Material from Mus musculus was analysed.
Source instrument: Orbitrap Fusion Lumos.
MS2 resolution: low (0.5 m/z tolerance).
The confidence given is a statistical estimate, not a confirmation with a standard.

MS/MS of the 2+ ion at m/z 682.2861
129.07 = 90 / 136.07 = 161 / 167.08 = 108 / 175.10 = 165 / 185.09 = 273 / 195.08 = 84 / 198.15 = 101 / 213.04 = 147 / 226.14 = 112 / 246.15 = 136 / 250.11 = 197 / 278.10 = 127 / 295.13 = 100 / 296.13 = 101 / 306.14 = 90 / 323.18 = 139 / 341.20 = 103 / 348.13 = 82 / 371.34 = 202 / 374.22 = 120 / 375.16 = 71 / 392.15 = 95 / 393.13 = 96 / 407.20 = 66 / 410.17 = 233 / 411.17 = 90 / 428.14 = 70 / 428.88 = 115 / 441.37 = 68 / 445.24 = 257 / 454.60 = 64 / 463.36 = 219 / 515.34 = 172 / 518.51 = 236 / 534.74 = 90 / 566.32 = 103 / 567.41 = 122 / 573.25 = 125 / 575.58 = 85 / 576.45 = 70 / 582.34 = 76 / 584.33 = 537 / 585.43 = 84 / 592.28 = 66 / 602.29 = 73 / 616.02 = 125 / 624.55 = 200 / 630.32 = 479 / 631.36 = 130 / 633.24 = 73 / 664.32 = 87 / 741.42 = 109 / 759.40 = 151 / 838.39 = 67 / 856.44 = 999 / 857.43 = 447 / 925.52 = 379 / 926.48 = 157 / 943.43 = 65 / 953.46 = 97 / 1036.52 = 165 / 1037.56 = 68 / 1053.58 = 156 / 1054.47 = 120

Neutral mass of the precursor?
Neutral mass = 2 × (m/z − 1.00728) = 1362.558 Da.

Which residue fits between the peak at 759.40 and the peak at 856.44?
Gap 97.04: proline (P), residue mass 97.05.

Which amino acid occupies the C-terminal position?
R = arginine.

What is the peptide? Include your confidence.
DPQS[+79.9663]PEGQAQAR
Probability: 99%

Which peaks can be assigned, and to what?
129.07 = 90 unassigned / 136.07 = 161 unassigned / 167.08 = 108 unassigned / 175.10 = 165 y1 / 185.09 = 273 a2 / 195.08 = 84 b2-H2O / 198.15 = 101 unassigned / 213.04 = 147 b2 / 226.14 = 112 unassigned / 246.15 = 136 y2 / 250.11 = 197 unassigned / 278.10 = 127 unassigned / 295.13 = 100 unassigned / 296.13 = 101 unassigned / 306.14 = 90 unassigned / 323.18 = 139 b3-H2O / 341.20 = 103 b3 / 348.13 = 82 unassigned / 371.34 = 202 unassigned / 374.22 = 120 y3 / 375.16 = 71 unassigned / 392.15 = 95 unassigned / 393.13 = 96 unassigned / 407.20 = 66 unassigned / 410.17 = 233 b4-H3PO4 / 411.17 = 90 b4-H3PO4 M+1 / 428.14 = 70 y4-NH3 / 428.88 = 115 y8²⁺ / 441.37 = 68 unassigned / 445.24 = 257 y4 / 454.60 = 64 unassigned / 463.36 = 219 y9-H3PO4²⁺ / 515.34 = 172 unassigned / 518.51 = 236 unassigned / 534.74 = 90 unassigned / 566.32 = 103 unassigned / 567.41 = 122 unassigned / 573.25 = 125 y5 / 575.58 = 85 unassigned / 576.45 = 70 unassigned / 582.34 = 76 unassigned / 584.33 = 537 unassigned / 585.43 = 84 unassigned / 592.28 = 66 unassigned / 602.29 = 73 unassigned / 616.02 = 125 unassigned / 624.55 = 200 unassigned / 630.32 = 479 y6 / 631.36 = 130 y6 M+1 / 633.24 = 73 unassigned / 664.32 = 87 unassigned / 741.42 = 109 unassigned / 759.40 = 151 y7 / 838.39 = 67 y8-H2O / 856.44 = 999 y8 / 857.43 = 447 y8 M+1 / 925.52 = 379 y9-H3PO4 / 926.48 = 157 y9-H3PO4 M+1 / 943.43 = 65 unassigned / 953.46 = 97 unassigned / 1036.52 = 165 unassigned / 1037.56 = 68 unassigned / 1053.58 = 156 y10-H3PO4 / 1054.47 = 120 y10-H3PO4 M+1

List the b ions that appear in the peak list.
b2 and b3.

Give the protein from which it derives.
Paralemmin-3 (Palm3, A2TJV2), residues 84 to 95.

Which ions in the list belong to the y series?
y1, y2, y3, y4, y5, y6, y7 and y8.